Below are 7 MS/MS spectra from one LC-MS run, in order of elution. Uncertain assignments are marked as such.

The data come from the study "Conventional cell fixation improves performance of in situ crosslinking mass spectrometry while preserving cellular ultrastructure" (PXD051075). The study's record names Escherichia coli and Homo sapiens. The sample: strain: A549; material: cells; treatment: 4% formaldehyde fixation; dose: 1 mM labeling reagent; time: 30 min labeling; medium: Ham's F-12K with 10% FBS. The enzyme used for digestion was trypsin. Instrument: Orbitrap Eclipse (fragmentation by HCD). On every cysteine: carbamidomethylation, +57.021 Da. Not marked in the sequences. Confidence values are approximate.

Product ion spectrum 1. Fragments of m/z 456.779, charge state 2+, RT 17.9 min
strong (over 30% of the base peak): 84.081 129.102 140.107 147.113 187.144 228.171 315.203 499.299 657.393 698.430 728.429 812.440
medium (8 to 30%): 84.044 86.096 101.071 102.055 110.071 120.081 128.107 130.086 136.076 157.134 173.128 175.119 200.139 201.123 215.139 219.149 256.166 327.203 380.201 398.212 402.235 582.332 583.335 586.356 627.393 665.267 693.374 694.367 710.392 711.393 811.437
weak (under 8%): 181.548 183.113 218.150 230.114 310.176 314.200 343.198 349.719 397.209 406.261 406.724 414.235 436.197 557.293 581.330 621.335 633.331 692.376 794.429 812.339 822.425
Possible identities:
1. [Propionyl]-KAAK[Propionyl]SPAK, probability 50%
2. K[Propionyl]AAK[Propionyl]SPAK, probability 40%
Fragment matches, taking the likeliest candidate:
147.113  y1
218.150  y2
315.203  y3
402.235  y4
586.356  y5
657.393  y6
728.429  y7
256.166  b2
327.203  b3
129.102  y1-18
130.086  y1-17
200.139  y2-18
201.123  y2-17
310.176  b3-17
581.330  b5-17
157.134  a1
228.171  a2
343.198  int(AK[Propionyl]S)
414.235  int(AAK[Propionyl]S)
84.081  Imm-K-17

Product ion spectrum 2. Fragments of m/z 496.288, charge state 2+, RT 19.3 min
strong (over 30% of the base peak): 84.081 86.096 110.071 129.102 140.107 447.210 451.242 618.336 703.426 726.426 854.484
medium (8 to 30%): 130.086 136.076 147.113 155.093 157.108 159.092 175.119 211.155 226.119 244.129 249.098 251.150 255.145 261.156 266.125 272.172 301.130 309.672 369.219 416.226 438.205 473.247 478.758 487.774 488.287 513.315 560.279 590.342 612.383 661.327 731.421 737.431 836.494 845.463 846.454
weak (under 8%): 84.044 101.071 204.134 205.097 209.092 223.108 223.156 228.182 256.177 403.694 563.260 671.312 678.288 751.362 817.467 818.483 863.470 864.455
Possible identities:
1. RGYGK[Propionyl]INK, probability 40%
Fragment matches:
147.113  y1
261.156  y2
618.336  b5
309.672  b5^2
731.421  b6
845.463  b7
129.102  y1-18
130.086  y1-17
244.129  y2-17
590.342  a5
703.426  a6
817.467  a7
487.774  p-17^2
84.081  Imm-K-17
86.096  Imm-L/I
136.076  Imm-Y

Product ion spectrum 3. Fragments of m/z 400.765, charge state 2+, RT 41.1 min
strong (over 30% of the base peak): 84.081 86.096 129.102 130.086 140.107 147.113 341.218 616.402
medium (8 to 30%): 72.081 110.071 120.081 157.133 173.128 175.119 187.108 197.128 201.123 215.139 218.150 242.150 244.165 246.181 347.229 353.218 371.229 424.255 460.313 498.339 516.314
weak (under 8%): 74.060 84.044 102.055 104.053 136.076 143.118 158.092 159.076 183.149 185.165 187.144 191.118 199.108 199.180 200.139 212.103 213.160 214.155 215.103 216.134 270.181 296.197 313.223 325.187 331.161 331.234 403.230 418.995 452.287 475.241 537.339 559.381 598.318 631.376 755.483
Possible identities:
1. K[Propionyl]GVITVK, probability 70%
2. [Propionyl]-KGVITVK, probability 15%
Fragment matches, taking the likeliest candidate:
147.113  y1
246.181  y2
347.229  y3
460.313  y4
559.381  y5
616.402  y6
242.150  b2
341.218  b3
129.102  y1-18
130.086  y1-17
537.339  b5-18
157.133  a1
214.155  a2
313.223  a3
270.181  int(GVI)
371.229  int(GVIT)
72.081  Imm-V
74.060  Imm-T
84.081  Imm-K-17
86.096  Imm-L/I

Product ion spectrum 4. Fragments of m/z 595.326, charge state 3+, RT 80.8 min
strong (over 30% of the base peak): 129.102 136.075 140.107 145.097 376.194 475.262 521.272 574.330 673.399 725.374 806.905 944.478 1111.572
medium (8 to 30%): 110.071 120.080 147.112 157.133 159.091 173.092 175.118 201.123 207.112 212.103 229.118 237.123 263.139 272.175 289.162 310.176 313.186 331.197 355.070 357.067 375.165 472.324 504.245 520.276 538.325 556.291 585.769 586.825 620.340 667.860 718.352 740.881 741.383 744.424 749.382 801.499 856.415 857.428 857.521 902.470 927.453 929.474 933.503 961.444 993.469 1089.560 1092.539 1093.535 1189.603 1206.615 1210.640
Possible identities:
1. SDRPELTGAK[Propionyl]VVVSGGR, probability 90%
Fragment matches:
175.118  y1
289.162  y3
376.194  y4
475.262  y5
574.330  y6
673.399  y7
857.521  y8
856.415  b8
927.453  b9
1111.572  b10
556.291  b10^2
1210.640  b11
313.186  int(GAK[Propionyl])

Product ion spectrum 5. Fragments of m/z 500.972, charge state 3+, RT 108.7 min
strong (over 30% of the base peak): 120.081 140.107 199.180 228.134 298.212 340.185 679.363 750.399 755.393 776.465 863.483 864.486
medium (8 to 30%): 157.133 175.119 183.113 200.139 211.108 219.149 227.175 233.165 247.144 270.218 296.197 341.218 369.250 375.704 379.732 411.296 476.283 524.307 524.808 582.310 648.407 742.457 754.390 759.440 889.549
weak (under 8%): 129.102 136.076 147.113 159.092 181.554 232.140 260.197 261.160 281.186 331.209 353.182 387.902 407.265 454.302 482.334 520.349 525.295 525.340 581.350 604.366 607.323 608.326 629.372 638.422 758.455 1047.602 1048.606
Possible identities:
1. LNILK[Propionyl]LAPGGHVGR, probability 90%
Fragment matches:
175.119  y1
232.140  y2
331.209  y3
525.295  y5
582.310  y6
679.363  y7
340.185  y7^2
750.399  y8
375.704  y8^2
863.483  y9
1047.602  y10
524.307  y10^2
228.134  b2
341.218  b3
454.302  b4
638.422  b5
211.108  b2-17
200.139  a2
199.180  int(IL-28)
227.175  int(IL)
270.218  int(LK[Propionyl]-28)
298.212  int(LK[Propionyl])
369.250  int(K[Propionyl]LA)
411.296  int(ILK[Propionyl])
482.334  int(LK[Propionyl]LA)
525.340  int(NILK[Propionyl])
864.486  y9 13C

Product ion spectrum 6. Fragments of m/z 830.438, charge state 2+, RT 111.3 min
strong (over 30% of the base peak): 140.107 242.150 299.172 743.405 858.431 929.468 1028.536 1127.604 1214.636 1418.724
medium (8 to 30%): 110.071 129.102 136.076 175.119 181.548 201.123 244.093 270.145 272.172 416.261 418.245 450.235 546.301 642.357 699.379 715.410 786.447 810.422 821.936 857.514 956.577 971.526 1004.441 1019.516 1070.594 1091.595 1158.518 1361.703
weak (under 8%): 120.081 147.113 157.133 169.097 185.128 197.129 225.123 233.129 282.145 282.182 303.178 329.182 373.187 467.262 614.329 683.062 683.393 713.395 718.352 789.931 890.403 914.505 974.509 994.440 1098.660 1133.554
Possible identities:
1. GK[Propionyl]GFSVVADTPELQR, probability 90%
Fragment matches:
175.119  y1
303.178  y2
416.261  y3
642.357  y5
743.405  y6
858.431  y7
929.468  y8
1028.536  y9
1127.604  y10
1214.636  y11
1361.703  y12
1418.724  y13
242.150  b2
299.172  b3
225.123  b2-17
282.145  b3-17
614.329  b6-18
713.395  b7-18
450.235  b9-18^2
120.081  Imm-F

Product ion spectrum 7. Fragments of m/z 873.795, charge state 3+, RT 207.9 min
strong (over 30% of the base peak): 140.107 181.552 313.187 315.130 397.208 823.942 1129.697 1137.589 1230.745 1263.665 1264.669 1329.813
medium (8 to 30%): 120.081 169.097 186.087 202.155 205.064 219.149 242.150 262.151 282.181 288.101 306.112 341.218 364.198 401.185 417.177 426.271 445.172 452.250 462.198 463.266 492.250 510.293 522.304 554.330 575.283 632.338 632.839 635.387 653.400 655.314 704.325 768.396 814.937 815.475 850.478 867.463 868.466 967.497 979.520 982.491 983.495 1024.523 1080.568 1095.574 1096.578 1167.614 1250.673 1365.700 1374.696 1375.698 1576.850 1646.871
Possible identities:
1. ANEFLEVGK[Propionyl]K[Propionyl]QPALDVLYDVMK, probability 90%
Fragment matches:
492.250  y4
655.314  y5
768.396  y6
867.463  y7
982.491  y8
1095.574  y9
1263.665  y11
632.338  y11^2
186.087  b2
315.130  b3
462.198  b4
575.283  b5
704.325  b6
1374.696  y12-17
445.172  b4-17
282.181  int(PAL)
341.218  int(VGK[Propionyl])
397.208  int(PALD)
426.271  int(GK[Propionyl]K[Propionyl])
554.330  int(GK[Propionyl]K[Propionyl]Q)
120.081  Imm-F
632.839  y11^2 13C
868.466  y7 13C
983.495  y8 13C
1096.578  y9 13C
1264.669  y11 13C
1375.698  y12-17 13C